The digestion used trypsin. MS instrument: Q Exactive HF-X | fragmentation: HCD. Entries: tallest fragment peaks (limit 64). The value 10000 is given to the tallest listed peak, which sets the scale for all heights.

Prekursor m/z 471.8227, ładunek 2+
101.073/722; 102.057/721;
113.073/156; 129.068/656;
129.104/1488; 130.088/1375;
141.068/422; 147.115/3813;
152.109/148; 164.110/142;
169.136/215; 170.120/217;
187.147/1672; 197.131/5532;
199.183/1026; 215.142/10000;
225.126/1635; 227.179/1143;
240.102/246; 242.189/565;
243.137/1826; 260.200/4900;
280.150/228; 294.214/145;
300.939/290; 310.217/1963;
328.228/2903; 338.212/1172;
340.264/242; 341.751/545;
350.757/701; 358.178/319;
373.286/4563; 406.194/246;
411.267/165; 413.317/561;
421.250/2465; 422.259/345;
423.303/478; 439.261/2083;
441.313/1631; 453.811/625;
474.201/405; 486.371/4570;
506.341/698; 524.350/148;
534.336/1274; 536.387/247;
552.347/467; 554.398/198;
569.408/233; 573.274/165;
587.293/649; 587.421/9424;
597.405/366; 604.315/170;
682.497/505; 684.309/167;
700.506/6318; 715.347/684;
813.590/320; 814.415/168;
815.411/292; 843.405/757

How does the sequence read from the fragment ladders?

The precursor is at m/z 471.8227, its charge is 2+, and its neutral mass is 941.631 Da.

For the y series, read from the C-terminus and start from water plus a proton (19.018):
y1 147.115: +128.097 = K
y2 260.200: +113.085 = L/I
y3 373.286: +113.086 = L/I
y4 486.371: +113.085 = L/I
y5 587.421: +101.050 = T
y6 700.506: +113.085 = L/I
y7 813.590: +113.084 = L/I
End of the y ladder to MH+: 129.05 = E

Matched peptide: ELLTIILK. Calculated mass: 941.616 Da. The ladders do not distinguish L from I.

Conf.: secure, 99%
Ions assigned: a(2) 215.14; y(5) 587.42; y(6) 700.51; y(2) 260.20; y(4) 486.37; y(3) 373.29; y(1) 147.12; a(3) 328.23; b(4)-H2O 439.26; b(2) 243.14; b(2)-H2O 225.13; internal LLTI 441.31; y(1)-H2O 129.10; y(1)-NH3 130.09; b(3)-H2O 338.21; internal LL 227.18; internal LL-CO 199.18; a(1) 102.06; y(6)++ 350.76; y(2)-H2O 242.19; y(6)-H2O++ 341.75; y(6)-H2O 682.50; b(5)-H2O 552.35; y(7) 813.59; internal IIL 340.26; y(5)-H2O 569.41; y(5)++ 294.21